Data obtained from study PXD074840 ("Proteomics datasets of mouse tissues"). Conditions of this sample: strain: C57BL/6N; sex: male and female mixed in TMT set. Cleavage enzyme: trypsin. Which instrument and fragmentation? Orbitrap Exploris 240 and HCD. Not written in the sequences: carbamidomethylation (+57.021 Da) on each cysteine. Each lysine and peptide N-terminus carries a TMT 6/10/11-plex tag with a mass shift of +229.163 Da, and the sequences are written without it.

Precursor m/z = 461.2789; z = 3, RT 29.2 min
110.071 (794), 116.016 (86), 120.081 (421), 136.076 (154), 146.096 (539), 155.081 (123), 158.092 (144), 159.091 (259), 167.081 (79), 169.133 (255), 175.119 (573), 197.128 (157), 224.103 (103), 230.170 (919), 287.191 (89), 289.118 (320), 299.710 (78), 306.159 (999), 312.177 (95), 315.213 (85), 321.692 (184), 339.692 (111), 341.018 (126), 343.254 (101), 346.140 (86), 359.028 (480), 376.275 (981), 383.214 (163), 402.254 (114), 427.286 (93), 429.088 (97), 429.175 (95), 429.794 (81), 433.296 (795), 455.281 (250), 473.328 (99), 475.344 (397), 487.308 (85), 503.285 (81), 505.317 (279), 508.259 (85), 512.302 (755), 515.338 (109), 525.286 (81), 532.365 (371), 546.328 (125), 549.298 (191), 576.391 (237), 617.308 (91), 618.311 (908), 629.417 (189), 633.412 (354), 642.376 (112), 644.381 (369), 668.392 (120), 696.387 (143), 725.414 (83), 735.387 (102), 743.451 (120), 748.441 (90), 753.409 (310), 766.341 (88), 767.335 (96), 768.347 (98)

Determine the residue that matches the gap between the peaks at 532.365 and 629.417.
The spacing comes out at 97.052. That corresponds to proline (P), residue mass 97.053.

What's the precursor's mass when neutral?
The expression (m/z − 1.00728) × 3 evaluates to 1380.815 Da.

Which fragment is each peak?
376.275 is y1+ +K | 433.296 is y2+ +G | 532.365 is y3+ +V | 629.417 is y4+ +P | 315.213 is y4++ | 287.191 is b1+ +G | 455.281 is b3+ +PA | 512.302 is b4+ +G | 696.387 is b6+ +PS | 753.409 is b7+ +G | 515.338 is y3-NH3+ | 427.286 is a3+ | 668.392 is a6+ | 725.414 is a7+ | 230.170 is tag ion

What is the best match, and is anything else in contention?
GPAGPSGPVGK (99%)

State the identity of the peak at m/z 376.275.
m/z 376.275 represents y1+, namely the last residue (K), charge 1+.